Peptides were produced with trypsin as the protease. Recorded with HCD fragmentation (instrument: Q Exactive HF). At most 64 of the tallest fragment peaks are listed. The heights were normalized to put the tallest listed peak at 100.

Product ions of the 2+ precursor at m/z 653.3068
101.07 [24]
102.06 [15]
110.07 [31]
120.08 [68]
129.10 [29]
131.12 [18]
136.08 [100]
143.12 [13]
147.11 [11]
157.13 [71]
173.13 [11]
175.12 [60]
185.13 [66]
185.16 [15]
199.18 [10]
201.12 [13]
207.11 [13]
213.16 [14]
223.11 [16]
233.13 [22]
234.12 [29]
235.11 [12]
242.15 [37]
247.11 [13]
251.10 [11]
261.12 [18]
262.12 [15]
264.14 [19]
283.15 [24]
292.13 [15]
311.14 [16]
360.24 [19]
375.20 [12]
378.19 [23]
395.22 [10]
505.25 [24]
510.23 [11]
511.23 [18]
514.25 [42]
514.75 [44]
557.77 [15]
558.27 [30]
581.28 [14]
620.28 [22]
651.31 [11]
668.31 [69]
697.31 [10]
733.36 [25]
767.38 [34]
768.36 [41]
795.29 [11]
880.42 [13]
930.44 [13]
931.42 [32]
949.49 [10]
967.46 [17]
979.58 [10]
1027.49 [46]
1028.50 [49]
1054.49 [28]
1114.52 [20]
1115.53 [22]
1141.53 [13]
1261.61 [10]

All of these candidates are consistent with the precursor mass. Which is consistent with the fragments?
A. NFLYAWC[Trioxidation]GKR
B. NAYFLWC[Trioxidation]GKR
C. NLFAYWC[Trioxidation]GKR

A, peptide NFLYAWC[Trioxidation]GKR. Series b and y, matched ions: 8 for A, 4 for B and 6 for C.

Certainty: strong
Labelled peaks: immonium F at 120.08, immonium Y at 136.08, y1 at 175.12, a2 at 234.12, b2 at 262.12, y3 at 360.24, b3 at 375.20, y4 at 511.23, y5 at 697.31, y6 at 768.36, y7 at 931.42